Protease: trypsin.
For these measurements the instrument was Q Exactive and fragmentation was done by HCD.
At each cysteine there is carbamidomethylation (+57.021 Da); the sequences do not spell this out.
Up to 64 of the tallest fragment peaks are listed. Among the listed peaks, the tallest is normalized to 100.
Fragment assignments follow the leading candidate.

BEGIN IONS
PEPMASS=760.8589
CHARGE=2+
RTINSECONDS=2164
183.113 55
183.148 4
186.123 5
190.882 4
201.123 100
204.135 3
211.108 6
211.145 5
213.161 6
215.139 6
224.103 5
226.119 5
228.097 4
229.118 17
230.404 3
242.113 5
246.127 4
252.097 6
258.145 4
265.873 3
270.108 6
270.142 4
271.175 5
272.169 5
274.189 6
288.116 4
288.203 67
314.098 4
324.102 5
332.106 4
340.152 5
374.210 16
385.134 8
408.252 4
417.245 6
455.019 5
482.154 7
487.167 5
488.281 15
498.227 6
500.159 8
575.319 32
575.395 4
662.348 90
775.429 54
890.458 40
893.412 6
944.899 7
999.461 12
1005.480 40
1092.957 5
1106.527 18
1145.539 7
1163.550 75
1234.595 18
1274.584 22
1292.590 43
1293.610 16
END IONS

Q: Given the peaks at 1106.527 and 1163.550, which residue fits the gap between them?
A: Spacing 57.023 -> glycine (G), residue mass 57.021.

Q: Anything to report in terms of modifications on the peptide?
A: No.

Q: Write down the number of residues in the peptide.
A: The peptide has 14 residues.

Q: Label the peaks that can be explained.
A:
| m/z | ion |
|---|---|
| 288.203 | y2 |
| 417.245 | y3 |
| 488.281 | y4 |
| 575.319 | y5 |
| 662.348 | y6 |
| 775.429 | y7 |
| 890.458 | y8 |
| 1005.480 | y9 |
| 1106.527 | y10 |
| 1163.550 | y11 |
| 1292.590 | y12 |
| 229.118 | b2 |
| 271.175 | y2-NH3 |
| 1145.539 | y11-H2O |
| 1274.584 | y12-H2O |
| 211.108 | b2-H2O |
| 340.152 | b3-H2O |
| 498.227 | b5-H2O |
| 201.123 | a2 |
| 270.108 | int. EGT-H2O |
| 288.116 | int. EGT |
| 314.098 | int. TDD-H2O |
| 332.106 | int. TDD |

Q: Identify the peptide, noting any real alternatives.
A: {"EVEGTDDLSSAELR": "almost certain, 99%"}